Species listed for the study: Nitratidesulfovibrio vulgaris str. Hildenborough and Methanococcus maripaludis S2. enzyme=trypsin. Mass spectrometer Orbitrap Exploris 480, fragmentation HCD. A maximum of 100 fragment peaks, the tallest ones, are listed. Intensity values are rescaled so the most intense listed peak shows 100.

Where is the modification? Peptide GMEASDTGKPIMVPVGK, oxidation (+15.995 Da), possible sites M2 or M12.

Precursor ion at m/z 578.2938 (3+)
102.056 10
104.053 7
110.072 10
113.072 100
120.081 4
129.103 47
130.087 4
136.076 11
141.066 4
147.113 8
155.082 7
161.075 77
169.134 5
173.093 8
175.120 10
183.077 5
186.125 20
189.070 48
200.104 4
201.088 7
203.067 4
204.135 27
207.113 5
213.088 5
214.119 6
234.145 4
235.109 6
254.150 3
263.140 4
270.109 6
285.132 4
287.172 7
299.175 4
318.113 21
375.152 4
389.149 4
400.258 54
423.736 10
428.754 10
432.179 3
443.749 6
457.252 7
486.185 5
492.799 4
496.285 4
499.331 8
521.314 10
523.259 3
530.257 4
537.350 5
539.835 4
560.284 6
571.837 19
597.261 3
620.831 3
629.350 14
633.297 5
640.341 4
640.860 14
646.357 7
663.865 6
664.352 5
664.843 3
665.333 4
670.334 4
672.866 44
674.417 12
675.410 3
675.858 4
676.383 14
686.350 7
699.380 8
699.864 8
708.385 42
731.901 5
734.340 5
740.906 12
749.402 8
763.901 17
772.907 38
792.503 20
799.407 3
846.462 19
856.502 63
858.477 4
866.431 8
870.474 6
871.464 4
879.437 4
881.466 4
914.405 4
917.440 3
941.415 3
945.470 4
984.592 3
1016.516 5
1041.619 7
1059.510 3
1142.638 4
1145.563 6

Looking at b2 at 189.070, y13²⁺ at 672.866 and y8 at 856.502, the match is with M12, not with M2. The modified site is M12, giving GMEASDTGKPIM[+15.9949]VPVGK.

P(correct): 99%
Marked peaks: 147.113 -> y1 +K, 204.135 -> y2 +G, 400.258 -> y4 +PV, 499.331 -> y5 +V, 646.357 -> y6 +M[+15.9949], 856.502 -> y8 +PI, 428.754 -> y8²⁺, 984.592 -> y9 +K, 492.799 -> y9²⁺, 1041.619 -> y10 +G, 521.314 -> y10²⁺, 571.837 -> y11²⁺ +T, 629.350 -> y12²⁺ +D, 672.866 -> y13²⁺ +S, 708.385 -> y14²⁺ +A, 772.907 -> y15²⁺ +E, 189.070 -> b2 +GM, 318.113 -> b3 +E, 389.149 -> b4 +A, 129.103 -> y1-H2O, 130.087 -> y1-NH3, 186.125 -> y2-H2O, 792.503 -> y8-CH4SO, 539.835 -> y11-CH4SO²⁺, 620.831 -> y12-NH3²⁺, 663.865 -> y13-H2O²⁺, 664.352 -> y13-NH3²⁺, 676.383 -> y14-CH4SO²⁺, 699.380 -> y14-H2O²⁺, 740.906 -> y15-CH4SO²⁺, 763.901 -> y15-H2O²⁺, 161.075 -> a2, 173.093 -> int. EA-CO, 183.077 -> int. EA-H2O, 201.088 -> int. EA, 203.067 -> int. SD, 254.150 -> int. PVG, 287.172 -> int. TGK, 375.152 -> int. ASDT, 457.252 -> int. PIM[+15.9949]V, 102.056 -> imm E, 104.053 -> imm M